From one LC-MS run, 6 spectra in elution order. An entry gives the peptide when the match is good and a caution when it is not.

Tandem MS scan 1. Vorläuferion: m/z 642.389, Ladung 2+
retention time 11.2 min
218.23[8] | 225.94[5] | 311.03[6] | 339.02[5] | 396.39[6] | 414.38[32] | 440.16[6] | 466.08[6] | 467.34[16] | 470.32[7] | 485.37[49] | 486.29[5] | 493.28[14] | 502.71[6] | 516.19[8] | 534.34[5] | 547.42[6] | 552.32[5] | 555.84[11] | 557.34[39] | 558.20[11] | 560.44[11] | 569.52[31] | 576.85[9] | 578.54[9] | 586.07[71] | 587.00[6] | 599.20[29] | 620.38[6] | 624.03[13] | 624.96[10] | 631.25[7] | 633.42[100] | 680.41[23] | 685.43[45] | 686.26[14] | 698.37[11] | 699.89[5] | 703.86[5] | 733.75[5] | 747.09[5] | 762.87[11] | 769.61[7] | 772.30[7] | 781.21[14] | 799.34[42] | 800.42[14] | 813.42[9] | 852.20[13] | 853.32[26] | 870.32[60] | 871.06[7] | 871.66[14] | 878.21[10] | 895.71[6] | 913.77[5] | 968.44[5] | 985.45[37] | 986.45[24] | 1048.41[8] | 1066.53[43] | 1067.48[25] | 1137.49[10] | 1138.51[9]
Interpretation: LGKN[+0.9840]GKVTPGIAK, confident
PTMs: deamidation on N4; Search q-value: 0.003; From protein: Oligopeptide ABC transporter, substrate binding protein (oppA, F9UN51); Protein positions: 71-83; Observed mass: 1282.763 Da
Assigned peaks:
218.23[8] "y2" | 225.94[5] "none" | 311.03[6] "none" | 339.02[5] "none" | 396.39[6] "none" | 414.38[32] "b4" | 440.16[6] "none" | 466.08[6] "none" | 467.34[16] "none" | 470.32[7] "none" | 485.37[49] "y5" | 486.29[5] "y5 isotope" | 493.28[14] "y10 2+" | 502.71[6] "none" | 516.19[8] "none" | 534.34[5] "none" | 547.42[6] "none" | 552.32[5] "none" | 555.84[11] "none" | 557.34[39] "y11 2+" | 558.20[11] "none" | 560.44[11] "none" | 569.52[31] "b12 2+" | 576.85[9] "y12-H2O 2+" | 578.54[9] "none" | 586.07[71] "y6" | 587.00[6] "y6 isotope" | 599.20[29] "b6" | 620.38[6] "none" | 624.03[13] "none" | 624.96[10] "none" | 631.25[7] "none" | 633.42[100] "p-H2O 2+" | 680.41[23] "b7-H2O" | 685.43[45] "y7" | 686.26[14] "y7 isotope" | 698.37[11] "b7" | 699.89[5] "none" | 703.86[5] "none" | 733.75[5] "none" | 747.09[5] "none" | 762.87[11] "none" | 769.61[7] "none" | 772.30[7] "none" | 781.21[14] "b8-H2O" | 799.34[42] "b8" | 800.42[14] "b8 isotope" | 813.42[9] "y8" | 852.20[13] "none" | 853.32[26] "y9-NH3" | 870.32[60] "y9" | 871.06[7] "none" | 871.66[14] "none" | 878.21[10] "none" | 895.71[6] "none" | 913.77[5] "none" | 968.44[5] "y10-NH3" | 985.45[37] "y10" | 986.45[24] "y10 isotope" | 1048.41[8] "b11-H2O" | 1066.53[43] "b11" | 1067.48[25] "b11 isotope" | 1137.49[10] "b12" | 1138.51[9] "none"

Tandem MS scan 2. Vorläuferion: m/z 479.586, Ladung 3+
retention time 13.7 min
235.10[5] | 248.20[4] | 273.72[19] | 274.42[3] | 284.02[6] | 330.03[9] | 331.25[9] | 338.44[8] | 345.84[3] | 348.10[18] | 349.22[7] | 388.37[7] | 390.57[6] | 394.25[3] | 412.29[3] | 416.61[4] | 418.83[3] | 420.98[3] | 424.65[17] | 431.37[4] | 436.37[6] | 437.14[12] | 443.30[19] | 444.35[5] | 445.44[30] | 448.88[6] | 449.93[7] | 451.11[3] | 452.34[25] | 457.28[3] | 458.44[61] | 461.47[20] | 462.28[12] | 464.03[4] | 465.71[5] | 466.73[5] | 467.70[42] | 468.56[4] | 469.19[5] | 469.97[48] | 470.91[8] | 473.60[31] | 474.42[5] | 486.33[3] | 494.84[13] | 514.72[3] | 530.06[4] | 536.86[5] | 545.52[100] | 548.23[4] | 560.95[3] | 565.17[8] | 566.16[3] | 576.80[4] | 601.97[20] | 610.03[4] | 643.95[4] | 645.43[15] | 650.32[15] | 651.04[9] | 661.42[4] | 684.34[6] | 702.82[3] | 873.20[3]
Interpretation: M[+15.9949]SITVNNN[+0.9840]GKITK, probable
PTMs: oxidation on M1 and deamidation on N8; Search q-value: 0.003; From protein: Lipoprotein, FMN-binding protein (lp_1070, F9UMN8); Protein positions: 79-91; Observed mass: 1435.736 Da
Assigned peaks:
235.10[5] "b2" | 248.20[4] "y2" | 273.72[19] "y5 2+" | 274.42[3] "none" | 284.02[6] "none" | 330.03[9] "none" | 331.25[9] "none" | 338.44[8] "none" | 345.84[3] "none" | 348.10[18] "b3" | 349.22[7] "none" | 388.37[7] "none" | 390.57[6] "none" | 394.25[3] "none" | 412.29[3] "none" | 416.61[4] "none" | 418.83[3] "none" | 420.98[3] "none" | 424.65[17] "none" | 431.37[4] "none" | 436.37[6] "none" | 437.14[12] "b8-H2O 2+ or y8-NH3 2+" | 443.30[19] "none" | 444.35[5] "none" | 445.44[30] "y8 2+" | 448.88[6] "none" | 449.93[7] "none" | 451.11[3] "none" | 452.34[25] "none" | 457.28[3] "none" | 458.44[61] "none" | 461.47[20] "none" | 462.28[12] "none" | 464.03[4] "none" | 465.71[5] "none" | 466.73[5] "none" | 467.70[42] "none" | 468.56[4] "none" | 469.19[5] "none" | 469.97[48] "none" | 470.91[8] "none" | 473.60[31] "p-H2O 3+" | 474.42[5] "none" | 486.33[3] "none" | 494.84[13] "y9 2+" | 514.72[3] "none" | 530.06[4] "none" | 536.86[5] "none" | 545.52[100] "y10 2+" | 548.23[4] "b5" | 560.95[3] "none" | 565.17[8] "none" | 566.16[3] "none" | 576.80[4] "none" | 601.97[20] "y11 2+" | 610.03[4] "none" | 643.95[4] "none" | 645.43[15] "y12 2+" | 650.32[15] "none" | 651.04[9] "none" | 661.42[4] "y6" | 684.34[6] "none" | 702.82[3] "none" | 873.20[3] "none"

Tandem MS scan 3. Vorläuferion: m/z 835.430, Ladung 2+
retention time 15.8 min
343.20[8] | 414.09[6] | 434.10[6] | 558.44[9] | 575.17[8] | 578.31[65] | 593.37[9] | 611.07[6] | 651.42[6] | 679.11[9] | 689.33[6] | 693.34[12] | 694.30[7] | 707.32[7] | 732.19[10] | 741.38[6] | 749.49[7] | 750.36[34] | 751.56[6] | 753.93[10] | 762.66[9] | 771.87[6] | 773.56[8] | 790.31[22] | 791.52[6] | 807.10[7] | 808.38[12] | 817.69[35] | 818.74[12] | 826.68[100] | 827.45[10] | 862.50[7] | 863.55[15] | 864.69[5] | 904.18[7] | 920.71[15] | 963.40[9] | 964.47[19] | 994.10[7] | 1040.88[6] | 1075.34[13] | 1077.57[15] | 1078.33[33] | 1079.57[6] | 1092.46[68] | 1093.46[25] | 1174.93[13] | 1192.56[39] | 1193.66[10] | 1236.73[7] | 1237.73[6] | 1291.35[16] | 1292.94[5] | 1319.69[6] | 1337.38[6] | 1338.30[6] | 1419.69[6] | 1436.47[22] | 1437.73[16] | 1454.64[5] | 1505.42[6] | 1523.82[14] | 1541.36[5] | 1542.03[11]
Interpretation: KSYVNNTLGN[+0.9840]GSTVSK, confident
PTMs: deamidation on N10; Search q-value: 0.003; From protein: Oligopeptide ABC transporter, substrate binding protein (oppA, F9UN51); Protein positions: 324-339; Observed mass: 1668.845 Da
Assigned peaks:
343.20[8] "none" | 414.09[6] "none" | 434.10[6] "y4" | 558.44[9] "none" | 575.17[8] "b5-NH3" | 578.31[65] "y6" | 593.37[9] "none" | 611.07[6] "none" | 651.42[6] "none" | 679.11[9] "none" | 689.33[6] "b6-NH3" | 693.34[12] "y7" | 694.30[7] "y7 isotope" | 707.32[7] "none" | 732.19[10] "none" | 741.38[6] "none" | 749.49[7] "none" | 750.36[34] "y8" | 751.56[6] "y8 isotope" | 753.93[10] "none" | 762.66[9] "b15 2+ or y15-H2O 2+" | 771.87[6] "none" | 773.56[8] "none" | 790.31[22] "b7-NH3" | 791.52[6] "none" | 807.10[7] "none" | 808.38[12] "none" | 817.69[35] "none" | 818.74[12] "none" | 826.68[100] "p-H2O 2+" | 827.45[10] "none" | 862.50[7] "none" | 863.55[15] "y9" | 864.69[5] "y9 isotope" | 904.18[7] "none" | 920.71[15] "b8" | 963.40[9] "none" | 964.47[19] "y10" | 994.10[7] "none" | 1040.88[6] "none" | 1075.34[13] "none" | 1077.57[15] "none" | 1078.33[33] "y11" | 1079.57[6] "none" | 1092.46[68] "b10" | 1093.46[25] "b10 isotope" | 1174.93[13] "none" | 1192.56[39] "y12" | 1193.66[10] "y12 isotope" | 1236.73[7] "b12" | 1237.73[6] "b12 isotope" | 1291.35[16] "y13" | 1292.94[5] "none" | 1319.69[6] "b13-H2O" | 1337.38[6] "none" | 1338.30[6] "none" | 1419.69[6] "b14-NH3" | 1436.47[22] "none" | 1437.73[16] "y14-NH3" | 1454.64[5] "y14" | 1505.42[6] "none" | 1523.82[14] "b15" | 1541.36[5] "none" | 1542.03[11] "y15"

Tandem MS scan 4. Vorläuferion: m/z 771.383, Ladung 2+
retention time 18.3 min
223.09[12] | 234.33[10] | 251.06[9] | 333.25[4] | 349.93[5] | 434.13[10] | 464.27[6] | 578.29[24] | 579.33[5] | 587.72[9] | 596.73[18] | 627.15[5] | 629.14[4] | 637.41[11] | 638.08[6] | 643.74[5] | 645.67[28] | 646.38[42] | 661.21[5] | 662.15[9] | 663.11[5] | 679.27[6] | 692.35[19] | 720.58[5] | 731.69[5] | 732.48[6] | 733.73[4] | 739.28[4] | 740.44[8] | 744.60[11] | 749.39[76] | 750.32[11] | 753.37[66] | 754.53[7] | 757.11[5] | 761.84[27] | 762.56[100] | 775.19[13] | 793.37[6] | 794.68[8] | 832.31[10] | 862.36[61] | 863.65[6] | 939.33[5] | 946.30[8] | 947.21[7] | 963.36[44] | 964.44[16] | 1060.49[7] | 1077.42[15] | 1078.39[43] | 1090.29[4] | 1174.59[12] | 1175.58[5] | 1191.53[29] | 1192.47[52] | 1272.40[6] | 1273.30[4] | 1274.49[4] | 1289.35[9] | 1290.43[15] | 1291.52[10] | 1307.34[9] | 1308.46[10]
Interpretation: SYVNN[+0.9840]TLGNGSTVSK, likely; or SYVN[+0.9840]NTLGNGSTVSK, unlikely
Too few site-determining ions to place the modification firmly.
From protein: Oligopeptide ABC transporter, substrate binding protein (oppA, F9UN51); Protein positions: 325-339; Observed mass: 1540.751 Da
Assigned peaks, assuming the first:
223.09[12] "a2" | 234.33[10] "none" | 251.06[9] "b2" | 333.25[4] "y3" | 349.93[5] "b3" | 434.13[10] "y4" | 464.27[6] "b4" | 578.29[24] "y6" | 579.33[5] "none" | 587.72[9] "y12-H2O 2+" | 596.73[18] "y12 2+" | 627.15[5] "none" | 629.14[4] "none" | 637.41[11] "y13-H2O 2+" | 638.08[6] "none" | 643.74[5] "none" | 645.67[28] "none" | 646.38[42] "y13 2+" | 661.21[5] "none" | 662.15[9] "b6-H2O" | 663.11[5] "none" | 679.27[6] "none" | 692.35[19] "y7" | 720.58[5] "none" | 731.69[5] "none" | 732.48[6] "none" | 733.73[4] "none" | 739.28[4] "none" | 740.44[8] "none" | 744.60[11] "none" | 749.39[76] "y8" | 750.32[11] "y8 isotope" | 753.37[66] "none" | 754.53[7] "none" | 757.11[5] "none" | 761.84[27] "none" | 762.56[100] "p-H2O 2+" | 775.19[13] "b7-H2O" | 793.37[6] "b7" | 794.68[8] "none" | 832.31[10] "b8-H2O" | 862.36[61] "y9" | 863.65[6] "none" | 939.33[5] "none" | 946.30[8] "b9-H2O or y10-NH3" | 947.21[7] "none" | 963.36[44] "y10" | 964.44[16] "none" | 1060.49[7] "y11-H2O" | 1077.42[15] "none" | 1078.39[43] "y11" | 1090.29[4] "b11-H2O" | 1174.59[12] "y12-H2O" | 1175.58[5] "none" | 1191.53[29] "b12-H2O" | 1192.47[52] "y12" | 1272.40[6] "none" | 1273.30[4] "none" | 1274.49[4] "none" | 1289.35[9] "none" | 1290.43[15] "b13-H2O" | 1291.52[10] "none" | 1307.34[9] "none" | 1308.46[10] "b13"

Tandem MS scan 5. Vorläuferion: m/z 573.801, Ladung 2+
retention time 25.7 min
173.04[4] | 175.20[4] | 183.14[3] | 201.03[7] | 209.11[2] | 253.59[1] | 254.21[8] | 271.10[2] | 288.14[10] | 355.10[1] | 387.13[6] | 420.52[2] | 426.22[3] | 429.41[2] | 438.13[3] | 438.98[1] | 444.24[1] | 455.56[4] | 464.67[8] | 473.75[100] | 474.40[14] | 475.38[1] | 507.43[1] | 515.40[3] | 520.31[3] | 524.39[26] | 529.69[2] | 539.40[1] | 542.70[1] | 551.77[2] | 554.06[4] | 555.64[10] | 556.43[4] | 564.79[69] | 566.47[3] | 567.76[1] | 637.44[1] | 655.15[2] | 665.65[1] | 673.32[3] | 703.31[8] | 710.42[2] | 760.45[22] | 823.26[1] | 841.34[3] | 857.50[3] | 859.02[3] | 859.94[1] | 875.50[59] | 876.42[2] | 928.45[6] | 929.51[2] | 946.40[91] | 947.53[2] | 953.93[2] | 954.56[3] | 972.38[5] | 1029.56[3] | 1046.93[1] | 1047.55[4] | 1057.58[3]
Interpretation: VTAN[+0.9840]GQTWLR, confident
PTMs: deamidation on N4; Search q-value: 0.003; From protein: Cell wall hydrolase/muramidase (acm2, F9URD9); Protein positions: 683-692; Observed mass: 1145.587 Da
Assigned peaks:
173.04[4] "a2" | 175.20[4] "y1" | 183.14[3] "b2-H2O" | 201.03[7] "b2" | 209.11[2] "none" | 253.59[1] "none" | 254.21[8] "b3-H2O" | 271.10[2] "y2-NH3" | 288.14[10] "y2" | 355.10[1] "none" | 387.13[6] "b4" | 420.52[2] "none" | 426.22[3] "b5-H2O" | 429.41[2] "none" | 438.13[3] "none" | 438.98[1] "none" | 444.24[1] "none" | 455.56[4] "none" | 464.67[8] "none" | 473.75[100] "y8 2+" | 474.40[14] "y3" | 475.38[1] "y3 isotope" | 507.43[1] "none" | 515.40[3] "none" | 520.31[3] "none" | 524.39[26] "y9 2+" | 529.69[2] "none" | 539.40[1] "none" | 542.70[1] "none" | 551.77[2] "none" | 554.06[4] "none" | 555.64[10] "none" | 556.43[4] "none" | 564.79[69] "p-H2O 2+" | 566.47[3] "none" | 567.76[1] "none" | 637.44[1] "none" | 655.15[2] "b7-H2O" | 665.65[1] "none" | 673.32[3] "b7" | 703.31[8] "y5" | 710.42[2] "none" | 760.45[22] "y6" | 823.26[1] "none" | 841.34[3] "b8-H2O" | 857.50[3] "y7-H2O" | 859.02[3] "none" | 859.94[1] "none" | 875.50[59] "y7" | 876.42[2] "y7 isotope" | 928.45[6] "y8-H2O" | 929.51[2] "none" | 946.40[91] "y8" | 947.53[2] "y8 isotope" | 953.93[2] "none" | 954.56[3] "b9-H2O" | 972.38[5] "b9" | 1029.56[3] "y9-H2O" | 1046.93[1] "none" | 1047.55[4] "y9" | 1057.58[3] "none"

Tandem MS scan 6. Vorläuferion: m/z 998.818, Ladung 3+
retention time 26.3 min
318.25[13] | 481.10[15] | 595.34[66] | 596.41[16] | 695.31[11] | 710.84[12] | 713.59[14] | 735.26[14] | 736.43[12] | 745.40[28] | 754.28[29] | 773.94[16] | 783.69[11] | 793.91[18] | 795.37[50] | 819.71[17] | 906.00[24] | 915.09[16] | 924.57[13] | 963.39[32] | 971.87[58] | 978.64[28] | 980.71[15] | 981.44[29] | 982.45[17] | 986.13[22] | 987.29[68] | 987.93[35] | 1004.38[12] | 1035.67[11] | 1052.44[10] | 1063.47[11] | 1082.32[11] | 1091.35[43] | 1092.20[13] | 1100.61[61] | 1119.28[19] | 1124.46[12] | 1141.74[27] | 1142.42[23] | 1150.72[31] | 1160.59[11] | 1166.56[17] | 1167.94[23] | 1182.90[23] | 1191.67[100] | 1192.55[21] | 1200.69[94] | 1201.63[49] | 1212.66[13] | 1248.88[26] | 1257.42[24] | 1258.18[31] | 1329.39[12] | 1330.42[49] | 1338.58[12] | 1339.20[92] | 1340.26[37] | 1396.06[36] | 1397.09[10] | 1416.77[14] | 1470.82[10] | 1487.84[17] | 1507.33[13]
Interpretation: TTTIHNAPDATS[+27.9949]AVVGTYNAGETVNYNGK, possible; or TTTIHNAPDAT[+27.9949]SAVVGTYNAGETVNYNGK, unlikely; or TTT[+27.9949]IHNAPDATSAVVGTYNAGETVNYNGK, unlikely
Too few site-determining ions to place the modification firmly.
Observed mass: 2993.432 Da
Assigned peaks, assuming the first:
318.25[13] "y3" | 481.10[15] "y4" | 595.34[66] "y5" | 596.41[16] "y5 isotope" | 695.31[11] "none" | 710.84[12] "none" | 713.59[14] "none" | 735.26[14] "none" | 736.43[12] "none" | 745.40[28] "b15-H2O 2+" | 754.28[29] "b15 2+" | 773.94[16] "b16-H2O 2+" | 783.69[11] "none" | 793.91[18] "y15 2+" | 795.37[50] "y7" | 819.71[17] "none" | 906.00[24] "b18-H2O 2+" | 915.09[16] "b18 2+" | 924.57[13] "y8" | 963.39[32] "none" | 971.87[58] "b19 2+" | 978.64[28] "none" | 980.71[15] "none" | 981.44[29] "y9" | 982.45[17] "y9 isotope" | 986.13[22] "none" | 987.29[68] "y19 2+" | 987.93[35] "none" | 1004.38[12] "b10-H2O" | 1035.67[11] "none" | 1052.44[10] "y10" | 1063.47[11] "none" | 1082.32[11] "none" | 1091.35[43] "none" | 1092.20[13] "none" | 1100.61[61] "b22 2+" | 1119.28[19] "none" | 1124.46[12] "none" | 1141.74[27] "none" | 1142.42[23] "none" | 1150.72[31] "b23 2+" | 1160.59[11] "none" | 1166.56[17] "y11" | 1167.94[23] "none" | 1182.90[23] "none" | 1191.67[100] "b24-H2O 2+" | 1192.55[21] "none" | 1200.69[94] "b24 2+" | 1201.63[49] "none" | 1212.66[13] "none" | 1248.88[26] "none" | 1257.42[24] "b25 2+" | 1258.18[31] "none" | 1329.39[12] "y12" | 1330.42[49] "none" | 1338.58[12] "none" | 1339.20[92] "b26 2+" | 1340.26[37] "none" | 1396.06[36] "b27 2+" | 1397.09[10] "none" | 1416.77[14] "none" | 1470.82[10] "none" | 1487.84[17] "y14" | 1507.33[13] "none"

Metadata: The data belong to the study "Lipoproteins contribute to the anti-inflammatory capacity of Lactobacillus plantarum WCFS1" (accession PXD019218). The sample derives from Lactiplantibacillus plantarum WCFS1. Proteins were subjected to digestion with trypsin. The instrument in this experiment was LTQ Orbitrap; ions were fragmented by CID. Low-resolution MS/MS; allow 0.5 m/z on fragment masses.